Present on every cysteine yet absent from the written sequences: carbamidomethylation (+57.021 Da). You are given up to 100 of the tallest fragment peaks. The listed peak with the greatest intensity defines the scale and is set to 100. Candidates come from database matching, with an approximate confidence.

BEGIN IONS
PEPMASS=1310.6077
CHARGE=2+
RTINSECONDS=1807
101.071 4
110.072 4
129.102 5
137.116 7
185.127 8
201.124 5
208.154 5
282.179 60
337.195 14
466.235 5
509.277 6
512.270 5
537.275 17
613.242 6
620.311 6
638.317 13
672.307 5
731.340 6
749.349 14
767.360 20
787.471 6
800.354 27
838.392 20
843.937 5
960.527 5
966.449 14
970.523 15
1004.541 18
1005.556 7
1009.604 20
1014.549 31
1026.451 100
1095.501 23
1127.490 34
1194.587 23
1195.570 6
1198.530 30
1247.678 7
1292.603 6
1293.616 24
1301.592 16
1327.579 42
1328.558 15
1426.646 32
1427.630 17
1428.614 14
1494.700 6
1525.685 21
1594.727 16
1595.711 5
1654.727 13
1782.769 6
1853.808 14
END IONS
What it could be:
* K[+8.0142]AEEATEAQEVVEATPEGACTEPR[+10.0083] [0.99]
Error: -3.1 ppm; Protein match: Surfeit locus protein 6 (SURF6, O75683); Residues: 170-193; Neutral mass: 2619.201 Da; Order not fixed by the main ion series: K1-A2, P16-E17, G18-A19, T21-E22
Matched peaks: 101.071 Imm-Q, 185.127 y1, 208.154 b2, 282.179 y2, 337.195 b3, 466.235 b4, 509.277 a5, 512.270 y4, 537.275 b5, 620.311 b6-H2O, 638.317 b6, 672.307 y5, 749.349 b7-H2O, 767.360 b7, 800.354 y7, 838.392 b8, 966.449 b9, 1026.451 y9, 1095.501 b10, 1127.490 y10, 1194.587 b11, 1198.530 y11, 1293.616 b12, 1301.592 precursor-H2O²⁺, 1327.579 y12, 1426.646 y13

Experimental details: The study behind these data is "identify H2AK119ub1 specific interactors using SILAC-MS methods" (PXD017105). This sample is of Homo sapiens origin. Conditions of this sample: strain: HEK293T; material: nuclear extract pull-down; extract: mononucleosome pull-down, in-gel digest; bait: H2AK119ub1 mononucleosome and unmodified H2A mononucleosome mixed. Digestion protease: trypsin. The instrument was Q Exactive, and the fragmentation method was HCD.